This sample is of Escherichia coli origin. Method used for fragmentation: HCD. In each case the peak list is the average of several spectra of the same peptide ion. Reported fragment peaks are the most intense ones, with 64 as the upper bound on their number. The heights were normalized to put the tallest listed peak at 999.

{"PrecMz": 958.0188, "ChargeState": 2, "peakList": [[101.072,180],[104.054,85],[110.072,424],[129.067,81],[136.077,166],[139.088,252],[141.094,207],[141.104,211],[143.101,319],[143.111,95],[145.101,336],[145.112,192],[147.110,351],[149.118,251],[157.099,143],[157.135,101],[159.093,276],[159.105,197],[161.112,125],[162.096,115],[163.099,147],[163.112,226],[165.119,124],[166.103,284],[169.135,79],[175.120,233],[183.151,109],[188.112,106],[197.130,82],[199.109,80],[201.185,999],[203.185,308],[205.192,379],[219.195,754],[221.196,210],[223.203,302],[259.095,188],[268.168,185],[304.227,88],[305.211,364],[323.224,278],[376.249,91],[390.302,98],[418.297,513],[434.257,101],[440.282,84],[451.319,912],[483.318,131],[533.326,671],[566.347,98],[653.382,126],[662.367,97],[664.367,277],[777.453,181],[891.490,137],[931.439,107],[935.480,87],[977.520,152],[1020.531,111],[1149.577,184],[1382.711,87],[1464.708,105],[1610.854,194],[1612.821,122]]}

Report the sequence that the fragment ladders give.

Converting the precursor at m/z 958.0188 (2+) to neutral mass gives 1914.023 Da.

Reading from the C-terminal end, the y series starts at water plus a proton (19.018):
y1 451.319: +432.301 = K(+304.21)
y2 566.347: +115.028 = D
y3 653.382: +87.035 = S
y? 1382.711: +729.329 = a stretch of undetermined residues
Difference between MH+ and the last y ion: 532.32 = perhaps D + L/I, or E + V, after taking off the terminal +304.21 (order unknown)

Here is the b series, read from the N-terminus and starting from a proton (1.007):
b1 418.297: +417.290 = L/I with the terminal +304.21
b2 533.326: +115.029 = D
b3 664.367: +131.041 = M
b4 777.453: +113.086 = L/I
b5 891.490: +114.037 = N
b6 1020.531: +129.041 = E
b7 1149.577: +129.046 = E
b? 1464.708: +315.131 = perhaps E + W (order unknown)
Spacing between the final b ion and MH+ minus water: 432.31 = K(+304.21)

Given the precursor mass, the b ion at 1149.577 and the y ion at 653.382 break bonds that are 113.08 apart: L/I

The match is [iTRAQ8plex]-LDMLNEELSDK[iTRAQ8plex] (calculated mass 1914.023 Da). The masses do not tell L from I, so that choice is not read from the ladders.

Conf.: very high
Fragment matches:
451.32  y1
566.35  y2
653.38  y3
1382.71  y9
418.30  b1
533.33  b2
664.37  b3
777.45  b4
891.49  b5
1020.53  b6
1149.58  b7
1464.71  b10
390.30  a1
104.05  imm(M)
305.21  intact tag